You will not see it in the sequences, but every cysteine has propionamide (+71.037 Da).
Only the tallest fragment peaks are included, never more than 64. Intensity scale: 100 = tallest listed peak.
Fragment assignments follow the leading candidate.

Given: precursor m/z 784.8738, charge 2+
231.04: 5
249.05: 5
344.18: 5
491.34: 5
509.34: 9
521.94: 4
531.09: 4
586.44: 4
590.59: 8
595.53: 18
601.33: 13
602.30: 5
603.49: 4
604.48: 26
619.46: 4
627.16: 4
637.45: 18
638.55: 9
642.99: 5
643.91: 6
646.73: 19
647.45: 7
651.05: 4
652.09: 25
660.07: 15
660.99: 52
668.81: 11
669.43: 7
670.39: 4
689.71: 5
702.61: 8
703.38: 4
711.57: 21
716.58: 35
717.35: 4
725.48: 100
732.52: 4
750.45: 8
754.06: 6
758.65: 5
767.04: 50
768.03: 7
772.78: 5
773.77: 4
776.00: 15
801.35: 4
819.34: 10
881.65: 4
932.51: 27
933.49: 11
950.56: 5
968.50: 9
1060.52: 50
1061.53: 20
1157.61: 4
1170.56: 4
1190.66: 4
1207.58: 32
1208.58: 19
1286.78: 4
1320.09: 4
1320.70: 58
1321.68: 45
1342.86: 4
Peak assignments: 249.05 -> y2 +ET; 509.34 -> y4 +FI; 637.45 -> y5 +Q; 750.45 -> y6 +L; 968.50 -> y8 +SM; 601.33 -> b6; 819.34 -> b8 +SM; 932.51 -> b9 +L; 1060.52 -> b10 +Q; 1207.58 -> b11 +F; 604.48 -> b11 2+; 1320.70 -> b12 +I; 660.99 -> b12 2+; 725.48 -> b13 2+ +E; 231.04 -> y2-H2O; 344.18 -> y3-H2O; 491.34 -> y4-H2O; 732.52 -> y6-H2O; 950.56 -> y8-H2O; 1170.56 -> y10-H2O; 801.35 -> b8-H2O; 1190.66 -> b11-NH3; 716.58 -> b13-H2O 2+; 776.00 -> precursor-H2O 2+; 602.30 -> b6 13C; 638.55 -> y5 13C; 933.49 -> b9 13C; 1061.53 -> b10 13C; 1208.58 -> b11 13C; 1321.68 -> b12 13C
Likeliest peptide: AHTAGYSMLQFIET, very high, 99%
Chemical formula: C70H105N17O22S; Precursor mass error: -0.7 ppm; Cleavages seen: 7 of 13; Measured neutral mass: 1567.733 Da; Order not fixed by the main ion series: A1-Y6, S7-M8

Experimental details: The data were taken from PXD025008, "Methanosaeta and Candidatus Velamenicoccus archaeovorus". Recorded for this sample: run type: fraction series; organism: Methanosaeta and Candidatus Velamenicoccus archaeovorus (enrichment culture); material: cells; medium: methanogenic medium with limonene as carbon source; fraction: gel slice 10. Digest: trypsin. Spectra from LTQ Orbitrap Velos, fragmentation method CID. Expect fragment mass errors of up to 0.5 m/z.